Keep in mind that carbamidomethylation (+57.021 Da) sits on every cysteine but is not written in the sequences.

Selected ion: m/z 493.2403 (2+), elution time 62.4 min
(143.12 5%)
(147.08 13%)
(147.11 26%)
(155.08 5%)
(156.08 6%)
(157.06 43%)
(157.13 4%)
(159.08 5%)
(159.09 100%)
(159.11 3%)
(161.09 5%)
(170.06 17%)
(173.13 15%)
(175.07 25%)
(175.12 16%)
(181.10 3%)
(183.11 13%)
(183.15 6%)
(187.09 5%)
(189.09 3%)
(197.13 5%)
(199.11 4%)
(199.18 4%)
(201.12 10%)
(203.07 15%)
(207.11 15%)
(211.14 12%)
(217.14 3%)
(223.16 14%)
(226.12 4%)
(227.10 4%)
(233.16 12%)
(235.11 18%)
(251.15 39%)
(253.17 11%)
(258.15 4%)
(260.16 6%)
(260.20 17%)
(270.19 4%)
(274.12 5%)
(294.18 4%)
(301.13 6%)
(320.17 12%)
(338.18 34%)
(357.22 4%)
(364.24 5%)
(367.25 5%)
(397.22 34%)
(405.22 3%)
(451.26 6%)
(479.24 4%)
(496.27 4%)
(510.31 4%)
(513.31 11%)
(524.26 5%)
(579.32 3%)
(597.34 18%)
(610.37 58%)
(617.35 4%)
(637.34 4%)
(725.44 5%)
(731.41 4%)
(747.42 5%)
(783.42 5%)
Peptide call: SDWSIHLQ, 99%
PTMs: none
Chemical formula: C44H64N12O14
Calculated monoisotopic mass: 984.4665 Da
Bond coverage: 6 of 7
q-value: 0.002
Protein: Neutral alpha-glucosidase AB (GANAB, F7C4H8)
Residues: 959-966
Species: Equus caballus
Precursor neutral mass: 984.466 Da
Peak identities:
ion	m/z
y1	147.08
immonium W	159.09
a2	175.07
b2	203.07
y2	260.16
int. SIH-H2O	320.17
int. SIH	338.18
int. IHL	364.24
y3	397.22
int. SIHL	451.26
y4	510.31
int. WSIH	524.26
y5-H2O	579.32
y5	597.34
y6	783.42

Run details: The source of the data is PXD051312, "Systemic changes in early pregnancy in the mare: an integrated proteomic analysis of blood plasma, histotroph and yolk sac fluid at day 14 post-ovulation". Species: Equus caballus. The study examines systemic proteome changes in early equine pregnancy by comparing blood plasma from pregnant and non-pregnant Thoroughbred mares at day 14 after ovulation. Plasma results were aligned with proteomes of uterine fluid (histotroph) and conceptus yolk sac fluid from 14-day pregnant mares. Digestion enzyme: trypsin. Fragmented using HCD.